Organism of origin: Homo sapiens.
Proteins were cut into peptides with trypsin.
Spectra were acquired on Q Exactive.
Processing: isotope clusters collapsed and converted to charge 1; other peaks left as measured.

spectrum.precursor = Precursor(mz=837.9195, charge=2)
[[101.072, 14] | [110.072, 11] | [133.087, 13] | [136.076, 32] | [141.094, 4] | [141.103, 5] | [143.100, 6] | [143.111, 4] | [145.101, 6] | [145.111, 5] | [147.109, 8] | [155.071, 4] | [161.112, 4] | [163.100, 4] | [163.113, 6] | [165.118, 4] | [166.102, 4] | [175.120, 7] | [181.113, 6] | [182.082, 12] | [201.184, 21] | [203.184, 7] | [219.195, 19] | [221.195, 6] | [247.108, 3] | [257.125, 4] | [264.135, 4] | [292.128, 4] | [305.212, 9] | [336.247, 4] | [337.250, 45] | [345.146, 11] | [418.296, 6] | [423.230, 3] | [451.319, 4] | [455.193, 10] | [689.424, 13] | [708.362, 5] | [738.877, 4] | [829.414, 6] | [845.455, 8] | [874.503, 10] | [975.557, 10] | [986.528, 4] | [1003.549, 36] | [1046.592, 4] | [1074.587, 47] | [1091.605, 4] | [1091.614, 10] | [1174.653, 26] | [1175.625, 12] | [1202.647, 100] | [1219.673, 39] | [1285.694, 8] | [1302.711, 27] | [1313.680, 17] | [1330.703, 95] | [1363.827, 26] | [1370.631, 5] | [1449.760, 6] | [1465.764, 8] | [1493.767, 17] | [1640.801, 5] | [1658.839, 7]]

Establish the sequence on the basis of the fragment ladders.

From precursor m/z 837.9195 and charge 2+, the neutral mass comes to 1673.824 Da.

Starting from a proton (1.007), the b series reads from the N-terminus:
b1 418.296: +417.289 = L/I with the terminal +304.21
b3 689.424: +271.128 = a gap that fits D + R (order open)
b5 874.503: +185.079 = a gap that fits A + N, or G + Q (order open)
b6 1003.549: +129.046 = E
b7 1074.587: +71.038 = A
b8 1202.647: +128.060 = Q
b9 1330.703: +128.056 = Q
b10 1493.767: +163.064 = Y
End of the b ladder to MH+ - H2O: 163.05 = Y

These singly charged ions give only part of the sequence: [iTRAQ8plex]-L(271.128 Da)(185.079 Da)EAQQYY. Read L as L or I.

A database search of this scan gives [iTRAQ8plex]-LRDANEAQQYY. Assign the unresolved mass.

The gap of 271.128 is RD, calculated 271.128.
The gap of 185.079 is AN, calculated 185.080.
Calculated mass 1673.832 Da; observed 1673.824 Da.

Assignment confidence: 0.99
Peaks accounted for: [(182.082, "y1"), (345.146, "y2"), (418.296, "b1"), (689.424, "b3"), (874.503, "b5"), (1003.549, "b6"), (1074.587, "b7"), (1202.647, "b8"), (1330.703, "b9"), (1493.767, "b10"), (455.193, "y3-H2O"), (986.528, "b6-NH3"), (1313.680, "b9-NH3"), (738.877, "b10-NH3^2+"), (975.557, "a6"), (1046.592, "a7"), (1174.653, "a8"), (1302.711, "a9"), (1465.764, "a10"), (829.414, "p-NH3^2+"), (257.125, "int QQ"), (264.135, "int QY-CO"), (292.128, "int QY"), (101.072, "Q immonium"), (136.076, "Y immonium"), (305.212, "cleaved tag")]